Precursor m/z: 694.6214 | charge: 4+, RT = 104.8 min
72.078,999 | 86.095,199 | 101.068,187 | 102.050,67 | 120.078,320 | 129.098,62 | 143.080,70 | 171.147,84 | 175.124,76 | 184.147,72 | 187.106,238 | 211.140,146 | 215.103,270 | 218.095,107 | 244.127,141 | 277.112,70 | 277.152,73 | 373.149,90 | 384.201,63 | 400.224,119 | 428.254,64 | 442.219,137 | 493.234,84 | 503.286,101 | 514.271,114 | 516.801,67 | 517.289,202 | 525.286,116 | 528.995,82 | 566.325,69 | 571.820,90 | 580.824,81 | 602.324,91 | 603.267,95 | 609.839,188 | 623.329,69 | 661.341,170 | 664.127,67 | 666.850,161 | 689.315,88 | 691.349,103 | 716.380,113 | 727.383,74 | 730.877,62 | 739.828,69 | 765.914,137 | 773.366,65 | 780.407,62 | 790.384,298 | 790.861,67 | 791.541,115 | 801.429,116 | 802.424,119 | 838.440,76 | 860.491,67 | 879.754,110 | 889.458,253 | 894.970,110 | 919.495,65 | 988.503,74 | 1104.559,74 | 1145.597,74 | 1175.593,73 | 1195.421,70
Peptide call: DVLNILHNLQGDVVAADVVEFNPQR
Estimated probability: 99%
Elemental formula: C122H195N35O39; Calculated monoisotopic mass: 2774.4351 Da; Precursor error: +7.7 ppm; Intensity explained: 50%; From protein: arginase (L484_025588, W9RJ66); Protein positions: 292-316; Precursor neutral mass: 2774.456 Da
Labelled peaks: 400.224 -> y3 +PQR; 514.271 -> y4 +N; 661.341 -> y5 +F; 790.384 -> y6 +E; 889.458 -> y7 +V; 988.503 -> y8 +V; 215.103 -> b2 +DV; 919.495 -> b8; 516.801 -> b9++ +L; 580.824 -> b10++ +Q; 666.850 -> b12++ +GD; 716.380 -> b13++ +V; 765.914 -> b14++ +V; 801.429 -> b15++ +A; 773.366 -> y6-NH3; 571.820 -> b10-H2O++; 187.106 -> a2; 143.080 -> int AA; 72.078 -> V immonium; 86.095 -> L/I immonium; 120.078 -> F immonium

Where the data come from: Species sampled: Morus alba. Morus alba cell suspension cultures were elicited with methyl-beta-cyclodextrin plus methyl jasmonate to study stilbene biosynthesis. Elicited and control cultures were sampled over a time course, and label-free proteomics was run at 24, 48 and 72 hours alongside RNA-seq used to reannotate the genome. Proteolysis: trypsin. Instrument used: 6550 iFunnel Q-TOF LC/MS. Fragmentation used: CID.